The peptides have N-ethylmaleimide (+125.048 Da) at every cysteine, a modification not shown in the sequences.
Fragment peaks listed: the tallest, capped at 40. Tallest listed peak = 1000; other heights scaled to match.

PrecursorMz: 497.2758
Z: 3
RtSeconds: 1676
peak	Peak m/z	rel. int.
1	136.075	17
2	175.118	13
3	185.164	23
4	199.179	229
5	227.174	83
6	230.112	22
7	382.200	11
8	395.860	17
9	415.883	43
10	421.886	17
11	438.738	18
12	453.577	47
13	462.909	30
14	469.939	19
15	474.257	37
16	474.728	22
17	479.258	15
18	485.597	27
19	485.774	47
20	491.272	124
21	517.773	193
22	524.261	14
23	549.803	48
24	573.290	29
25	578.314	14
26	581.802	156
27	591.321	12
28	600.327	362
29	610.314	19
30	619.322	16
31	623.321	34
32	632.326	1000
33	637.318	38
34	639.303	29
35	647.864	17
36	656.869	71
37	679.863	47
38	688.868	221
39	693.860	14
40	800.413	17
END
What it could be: {"LLTQSATRPVM[Oxidation]TR": "very strong, 99%"}
Modified residues: oxidation on M11; Elemental formula: C62H112N20O20S; Explained intensity: 86%; Bonds covered: 8 of 12
Ions assigned: 175.118 -> y1, 619.322 -> y5, 438.738 -> y7^2, 474.257 -> y8^2, 517.773 -> y9^2, 581.802 -> y10^2, 632.326 -> y11^2, 421.886 -> y11^3, 688.868 -> y12^2, 227.174 -> b2, 485.774 -> y9-64^2, 549.803 -> y10-64^2, 573.290 -> y10-17^2, 600.327 -> y11-64^2, 623.321 -> y11-18^2, 656.869 -> y12-64^2, 679.863 -> y12-18^2, 199.179 -> a2, 491.272 -> p-18^3, 230.112 -> int(TQ)

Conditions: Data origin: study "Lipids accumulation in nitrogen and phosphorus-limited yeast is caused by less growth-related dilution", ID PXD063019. Organisms in this study: Yarrowia lipolytica and Rhodotorula toruloides. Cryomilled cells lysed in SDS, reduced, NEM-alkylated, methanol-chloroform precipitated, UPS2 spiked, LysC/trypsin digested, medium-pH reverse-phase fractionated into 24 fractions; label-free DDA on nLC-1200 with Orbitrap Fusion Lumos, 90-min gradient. Sample details: strain: IFO0880; material: cells; method: label-free data-dependent acquisition, Orbitrap Fusion Lumos. Proteins were digested with trypsin. Fragmentation by HCD.